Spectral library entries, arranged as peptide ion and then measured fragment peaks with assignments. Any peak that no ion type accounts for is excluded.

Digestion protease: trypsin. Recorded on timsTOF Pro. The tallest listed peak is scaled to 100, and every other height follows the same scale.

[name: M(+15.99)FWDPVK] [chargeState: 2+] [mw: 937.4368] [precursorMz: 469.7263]
|| Product m/z || I [%] || assignment ||
|| 267.116 || 24 || a2+ ||
|| 343.236 || 78 || y3+ ||
|| 399.167 || 11 || WDP internal ||
|| 417.191 || 14 || b3-CH4SO+ ||
|| 458.261 || 33 || y4+ ||
|| 532.220 || 100 || b4-CH4SO+ ||
|| 596.214 || 9 || b4+ ||
|| 791.404 || 12 || y6+ ||
|| 792.412 || 12 || y6+ M+1 ||
Confidence: 0.95